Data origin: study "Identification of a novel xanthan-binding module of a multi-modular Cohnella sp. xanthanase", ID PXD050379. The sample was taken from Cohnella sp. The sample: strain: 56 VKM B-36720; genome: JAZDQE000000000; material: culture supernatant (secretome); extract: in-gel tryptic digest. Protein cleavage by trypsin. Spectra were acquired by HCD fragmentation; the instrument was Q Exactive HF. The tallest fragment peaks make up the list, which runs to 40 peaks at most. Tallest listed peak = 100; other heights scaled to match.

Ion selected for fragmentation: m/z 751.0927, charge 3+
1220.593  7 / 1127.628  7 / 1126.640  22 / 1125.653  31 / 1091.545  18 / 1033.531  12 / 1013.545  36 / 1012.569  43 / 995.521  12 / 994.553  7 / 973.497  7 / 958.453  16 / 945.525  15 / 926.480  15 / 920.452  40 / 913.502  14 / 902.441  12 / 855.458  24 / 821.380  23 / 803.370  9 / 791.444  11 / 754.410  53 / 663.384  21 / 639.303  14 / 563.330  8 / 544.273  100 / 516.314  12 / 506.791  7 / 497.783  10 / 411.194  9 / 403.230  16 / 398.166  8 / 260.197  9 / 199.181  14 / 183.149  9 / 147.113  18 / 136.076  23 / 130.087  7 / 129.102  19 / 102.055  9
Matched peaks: 544.27 is y5, 754.41 is y7, 1012.57 is b10, 1125.65 is b11, 855.46 is y8, 663.38 is b13^2+, 129.10 is y1-H2O, 147.11 is y1, 913.50 is b9, 497.78 is b10-H2O^2+, 102.06 is immonium E, 563.33 is b11^2+, 398.17 is int. PGNE, 994.55 is b10-H2O, 506.79 is b10^2+, 130.09 is y1-NH3
Sequences that fit:
1. KVDILAGDTVIISATPIPGNEK 0.90
Modifications: none; Precursor error: +4.1 ppm; Intensity explained: 51%; Bonds covered: 8 of 21; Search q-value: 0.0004; From protein: Ribonuclease J (rnj, A0ABT6TJX5); Location: 320-341; Order not shown by the fragments: K1-T9, I12-S13, P16-I17, P18-E21